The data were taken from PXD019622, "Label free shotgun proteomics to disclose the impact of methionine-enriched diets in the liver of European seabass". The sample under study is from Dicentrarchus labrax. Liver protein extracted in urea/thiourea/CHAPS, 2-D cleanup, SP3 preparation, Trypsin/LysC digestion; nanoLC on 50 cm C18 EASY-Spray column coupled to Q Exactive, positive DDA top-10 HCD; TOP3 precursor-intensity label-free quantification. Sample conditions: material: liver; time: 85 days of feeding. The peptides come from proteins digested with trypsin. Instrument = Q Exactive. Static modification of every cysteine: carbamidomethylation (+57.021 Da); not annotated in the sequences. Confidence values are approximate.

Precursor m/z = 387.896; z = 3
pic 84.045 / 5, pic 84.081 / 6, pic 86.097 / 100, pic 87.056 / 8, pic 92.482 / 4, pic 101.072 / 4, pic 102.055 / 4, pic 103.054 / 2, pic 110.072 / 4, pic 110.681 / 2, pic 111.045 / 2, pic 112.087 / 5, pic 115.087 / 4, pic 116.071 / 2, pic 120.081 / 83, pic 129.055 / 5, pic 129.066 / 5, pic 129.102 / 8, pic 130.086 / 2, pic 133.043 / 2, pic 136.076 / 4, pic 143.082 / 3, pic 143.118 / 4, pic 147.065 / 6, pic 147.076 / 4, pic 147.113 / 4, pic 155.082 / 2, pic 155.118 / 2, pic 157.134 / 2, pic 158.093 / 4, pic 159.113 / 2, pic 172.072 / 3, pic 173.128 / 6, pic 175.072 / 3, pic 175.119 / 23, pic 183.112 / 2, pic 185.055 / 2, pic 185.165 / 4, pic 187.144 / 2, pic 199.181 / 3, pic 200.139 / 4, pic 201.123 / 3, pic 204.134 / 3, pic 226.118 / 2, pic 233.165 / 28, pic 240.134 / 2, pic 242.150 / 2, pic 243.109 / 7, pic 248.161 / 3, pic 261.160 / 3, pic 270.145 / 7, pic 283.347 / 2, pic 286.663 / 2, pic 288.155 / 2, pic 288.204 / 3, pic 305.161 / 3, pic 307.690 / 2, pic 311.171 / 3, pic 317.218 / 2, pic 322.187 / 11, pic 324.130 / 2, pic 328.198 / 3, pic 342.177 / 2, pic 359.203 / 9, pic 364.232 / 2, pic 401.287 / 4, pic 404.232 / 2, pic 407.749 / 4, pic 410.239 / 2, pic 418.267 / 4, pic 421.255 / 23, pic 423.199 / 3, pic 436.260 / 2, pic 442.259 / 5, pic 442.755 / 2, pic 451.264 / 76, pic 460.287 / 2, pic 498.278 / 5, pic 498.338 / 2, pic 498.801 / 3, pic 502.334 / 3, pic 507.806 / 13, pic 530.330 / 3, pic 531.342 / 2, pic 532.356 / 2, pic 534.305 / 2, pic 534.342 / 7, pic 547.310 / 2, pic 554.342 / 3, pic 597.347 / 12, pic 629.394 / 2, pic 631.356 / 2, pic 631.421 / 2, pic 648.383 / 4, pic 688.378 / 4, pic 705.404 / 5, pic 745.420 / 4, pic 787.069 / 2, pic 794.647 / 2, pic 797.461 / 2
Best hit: FISSIVRPSR
Match probability: 99%
Mods: none | Calculated mass: 1160.6666 Da | Intensity explained: 62% | Bonds covered: 7 of 9 | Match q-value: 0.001 | Protein: poly(ADP-ribose) glycohydrolase (pargl, A0A8C4GI85) | Residues: 625-634 | Species: Dicentrarchus labrax | Observed mass: 1160.666 Da | Residues whose order the peaks leave open: V6-R7, P8-S9
Labelled peaks:
- 86.10: imm L/I
- 120.08: imm F
- 451.26: y(8) 2+
- 233.17: a(2)
- 175.12: y(1)
- 507.81: y(9) 2+
- 597.35: y(5)-NH3
- 359.20: y(3)
- 270.15: int ISS-H2O
- 173.13: int IS-CO
- 442.26: b(8)-NH3 2+
- 498.28: y(4)-NH3
- 112.09: imm R-NH3
- 407.75: y(7) 2+
- 158.09: y(1)-NH3
- 147.08: int SS-CO
- 498.80: y(9)-H2O 2+
- 175.07: int SS
- 201.12: int IS
- 261.16: b(2)
- 342.18: y(3)-NH3
- 307.69: y(5) 2+
- 288.16: int ISS
- 364.23: y(6) 2+
- 797.46: y(7)-NH3
- 183.11: int IS-H2O
- 442.76: y(8)-NH3 2+
Further peaks fit a co-eluting peptide: AGNIVFR [z=2] - b(2) 129.07, b(3) 243.11, y(2) 322.19, y(3) 421.26, y(4) 534.34, y(5) 648.38, y(6) 705.40